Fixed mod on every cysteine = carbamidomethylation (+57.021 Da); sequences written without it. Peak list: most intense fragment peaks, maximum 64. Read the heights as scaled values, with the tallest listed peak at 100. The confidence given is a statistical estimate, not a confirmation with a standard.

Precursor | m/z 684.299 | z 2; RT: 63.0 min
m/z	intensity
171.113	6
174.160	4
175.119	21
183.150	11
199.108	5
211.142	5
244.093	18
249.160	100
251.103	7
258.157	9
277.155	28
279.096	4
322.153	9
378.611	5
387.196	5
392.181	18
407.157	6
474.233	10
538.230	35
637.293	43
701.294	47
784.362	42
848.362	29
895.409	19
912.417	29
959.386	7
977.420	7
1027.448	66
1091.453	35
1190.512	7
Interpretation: LYDQFYSEM[+15.9949]R (prob. 99%)
Calculated monoisotopic mass: 1366.5864 Da
Cleavages seen: 7 of 9
Order not fixed by the main ion series: L1-Y2, S7-E8
Annotated peaks: y1+ +R (175.119); y2+ +M[+15.9949] (322.153); y4+ +SE (538.230); y5+ +Y (701.294); y6+ +F (848.362); y8+ +DQ (1091.453); b2+ +LY (277.155); b3+ +D (392.181); y2-CH4SO+ (258.157); y3-CH4SO+ (387.196); y4-CH4SO+ (474.233); y5-CH4SO+ (637.293); y6-CH4SO+ (784.362); y7-CH4SO+ (912.417); y7-NH3+ (959.386); y8-CH4SO+ (1027.448); y9-CH4SO+ (1190.512); a2+ (249.160); internal-DQ (244.093); internal-YS (251.103); internal-YD (279.096); internal-YDQ (407.157)

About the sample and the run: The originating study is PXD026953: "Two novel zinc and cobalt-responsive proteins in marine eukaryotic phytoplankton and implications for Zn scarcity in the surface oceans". Log-phase biomass pooled from duplicate cultures; SDS/HEPES lysis, DTT/iodoacetamide, magnetic bead (SP3-like) cleanup, overnight trypsin digestion; reverse-phase LC-MS/MS on a Q Exactive, technical triplicate injections, spectral counting. Recorded for this sample: organism: Thalassiosira pseudonana; strain: CCMP1335; material: whole cells; treatment: cobalt added (no zinc); time: log phase; medium: EDTA-buffered trace metal seawater medium. The enzyme used for digestion was trypsin. These spectra were measured on Q Exactive.